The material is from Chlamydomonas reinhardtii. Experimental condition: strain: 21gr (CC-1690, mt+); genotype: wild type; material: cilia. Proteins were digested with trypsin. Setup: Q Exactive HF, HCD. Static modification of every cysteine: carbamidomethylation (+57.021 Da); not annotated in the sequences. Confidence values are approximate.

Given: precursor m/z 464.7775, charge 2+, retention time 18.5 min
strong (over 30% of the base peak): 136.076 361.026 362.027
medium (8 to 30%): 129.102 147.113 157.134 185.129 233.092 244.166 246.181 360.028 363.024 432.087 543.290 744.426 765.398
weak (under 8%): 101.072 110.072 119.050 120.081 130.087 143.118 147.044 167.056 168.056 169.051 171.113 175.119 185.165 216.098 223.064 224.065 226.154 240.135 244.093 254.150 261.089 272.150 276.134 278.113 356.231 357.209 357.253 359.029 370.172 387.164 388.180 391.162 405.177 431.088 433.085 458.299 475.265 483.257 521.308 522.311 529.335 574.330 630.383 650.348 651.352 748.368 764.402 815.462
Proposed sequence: LANTATLPK
Confidence in the match: firm, 99%
PTMs: none
Molecular formula: C41H73N11O13
Calculated monoisotopic mass: 927.5389 Da
Protein match: Uncharacterized protein (CHLRE_01g025400v5, A0A2K3E6E5)
Position in protein: 2816-2824
Observed mass: 927.540 Da
Stretches of unproven order: none
Marked peaks: y1-H2O at 129.102, y1-NH3 at 130.087, y1 at 147.113, a2 at 157.134, b2 at 185.129, y2-H2O at 226.154, y2 at 244.166, y3 at 357.253, NTAT internal at 388.180, y4 at 458.299, y5 at 529.335, y6 at 630.383, y7 at 744.426, y8 at 815.462